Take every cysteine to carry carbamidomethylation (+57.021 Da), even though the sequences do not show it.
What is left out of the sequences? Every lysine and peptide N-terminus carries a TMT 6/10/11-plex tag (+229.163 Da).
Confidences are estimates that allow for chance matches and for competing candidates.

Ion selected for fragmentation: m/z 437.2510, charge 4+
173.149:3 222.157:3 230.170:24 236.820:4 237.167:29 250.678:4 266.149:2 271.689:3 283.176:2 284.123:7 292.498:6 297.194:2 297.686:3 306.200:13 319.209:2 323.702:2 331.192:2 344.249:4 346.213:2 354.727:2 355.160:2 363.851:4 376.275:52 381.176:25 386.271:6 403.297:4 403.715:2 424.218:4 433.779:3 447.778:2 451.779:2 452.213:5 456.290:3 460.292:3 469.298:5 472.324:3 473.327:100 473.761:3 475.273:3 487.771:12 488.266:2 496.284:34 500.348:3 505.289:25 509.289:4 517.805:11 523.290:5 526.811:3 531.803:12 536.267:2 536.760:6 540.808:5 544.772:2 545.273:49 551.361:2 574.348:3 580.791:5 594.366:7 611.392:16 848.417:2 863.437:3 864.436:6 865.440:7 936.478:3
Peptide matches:
1) RRS(ph)PPADAIPK (prob. 99%)
PTMs: phosphorylation on S3
Bond coverage: 7 of 10
Protein: Regulator of chromosome condensation (RCC1, P18754)
Position in protein: 9-19
Protein's organism: Homo sapiens
Order not fixed by the main ion series: S3-P4, P5-D7
Explained peaks:
- cleaved tag, 230.170
- y2^2, 237.167
- internal-PPA, 266.149
- b2^2, 271.689
- internal-PAD, 284.123
- b3-98^2, 306.200
- b4-98^2, 354.727
- internal-PADA, 355.160
- b7^3, 363.851
- y1, 376.275
- internal-PPAD, 381.176
- b1, 386.271
- b4^2, 403.715
- internal-PPADA, 452.213
- y2, 473.327
- b7-98^2, 496.284
- b8-98^2, 531.803
- b7-18^2, 536.267
- b7-17^2, 536.760
- b7^2, 545.273
- b8^2, 580.791
- b3-98, 611.392

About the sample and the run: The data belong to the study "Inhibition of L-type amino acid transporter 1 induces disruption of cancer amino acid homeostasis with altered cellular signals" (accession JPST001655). The specimen is from Homo sapiens. The sample: material: biliary tract cancer cells; strain: KKU-100; time: 15 min; extract: Fe(III)-IMAC phosphopeptide enrichment. Digestion protease: trypsin. Instrument: Q Exactive.